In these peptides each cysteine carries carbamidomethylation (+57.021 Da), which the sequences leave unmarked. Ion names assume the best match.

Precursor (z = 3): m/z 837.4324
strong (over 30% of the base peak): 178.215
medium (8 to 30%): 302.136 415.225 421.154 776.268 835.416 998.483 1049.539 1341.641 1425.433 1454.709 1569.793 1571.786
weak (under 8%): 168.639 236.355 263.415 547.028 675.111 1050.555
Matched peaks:
m/z 302.136: b3
m/z 415.225: b4
m/z 835.416: y6
m/z 1049.539: y8
m/z 1341.641: y10
m/z 1454.709: y11
Sequences that fit:
* SDVLLGTAALDIYETLK(gg)SNNMK [very likely]
Precursor mass error: +0.8 ppm | Bonds covered: 6 of 21 | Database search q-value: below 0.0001 | Protein match: E3 ubiquitin-protein ligase Itchy homolog (ITCH, Q96J02) | Protein positions: 91-112 | Taxon: Homo sapiens

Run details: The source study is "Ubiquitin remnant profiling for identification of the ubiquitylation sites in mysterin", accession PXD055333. The origin of the sample is Homo sapiens. Sample conditions: strain: HEK293T; material: cells; genotype: mysterin RING finger and ATPase mutant (H4014N/K2426A/K2775A) overexpression; extract: K-ε-GG ubiquitin remnant peptide enrichment. Digested with trypsin. Fragmentation by HCD; spectra measured on Orbitrap Fusion Lumos.